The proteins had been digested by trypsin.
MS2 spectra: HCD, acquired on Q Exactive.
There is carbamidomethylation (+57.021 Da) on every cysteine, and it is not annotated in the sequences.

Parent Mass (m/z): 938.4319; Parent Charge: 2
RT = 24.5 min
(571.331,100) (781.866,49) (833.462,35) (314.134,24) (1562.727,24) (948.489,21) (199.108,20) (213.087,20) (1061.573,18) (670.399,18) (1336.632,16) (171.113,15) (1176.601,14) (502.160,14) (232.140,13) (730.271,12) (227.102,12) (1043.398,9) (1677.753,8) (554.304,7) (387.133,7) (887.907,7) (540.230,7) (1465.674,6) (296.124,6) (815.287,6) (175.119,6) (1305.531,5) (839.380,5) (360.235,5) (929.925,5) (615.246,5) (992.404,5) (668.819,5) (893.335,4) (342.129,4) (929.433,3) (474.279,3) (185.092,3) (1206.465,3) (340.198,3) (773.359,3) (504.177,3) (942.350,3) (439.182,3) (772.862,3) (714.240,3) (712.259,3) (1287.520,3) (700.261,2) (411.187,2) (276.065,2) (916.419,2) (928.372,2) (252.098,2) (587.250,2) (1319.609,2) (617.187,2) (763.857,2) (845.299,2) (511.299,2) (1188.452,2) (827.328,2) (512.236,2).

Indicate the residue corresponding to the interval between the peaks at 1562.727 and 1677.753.
Subtraction gives 115.026, which matches the residue mass of aspartate (D) (115.027).

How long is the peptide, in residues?
16 residues in total.

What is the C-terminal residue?
Arginine (R).

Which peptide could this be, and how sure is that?
TPDPECDLDYVPNKGR [0.99]

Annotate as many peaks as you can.
- 175.119: y(1)
- 232.140: y(2)
- 360.235: y(3)
- 474.279: y(4)
- 571.331: y(5)
- 670.399: y(6)
- 833.462: y(7)
- 948.489: y(8)
- 1061.573: y(9)
- 1176.601: y(10)
- 1336.632: y(11)
- 668.819: y(11)(2+)
- 1465.674: y(12)
- 1562.727: y(13)
- 781.866: y(13)(2+)
- 1677.753: y(14)
- 839.380: y(14)(2+)
- 887.907: y(15)(2+)
- 199.108: b(2)
- 314.134: b(3)
- 411.187: b(4)
- 540.230: b(5)
- 700.261: b(6)
- 815.287: b(7)
- 928.372: b(8)
- 1043.398: b(9)
- 1206.465: b(10)
- 1305.531: b(11)
- 554.304: y(5)-NH3
- 1319.609: y(11)-NH3
- 772.862: y(13)-H2O(2+)
- 773.359: y(13)-NH3(2+)
- 296.124: b(3)-H2O
- 1188.452: b(10)-H2O
- 1287.520: b(11)-H2O
- 171.113: a(2)
- 512.236: a(5)
- 929.433: p-H2O(2+)
- 929.925: p-NH3(2+)
- 185.092: internal PD-CO
- 213.087: internal PD
- 227.102: internal PE
- 276.065: internal CD
- 340.198: internal PNK
- 342.129: internal DPE
- 387.133: internal PEC
- 439.182: internal PDPE
- 502.160: internal DPEC
- 504.177: internal CDLD
- 615.246: internal PECDL
- 714.240: internal PDPECD
- 730.271: internal PECDLD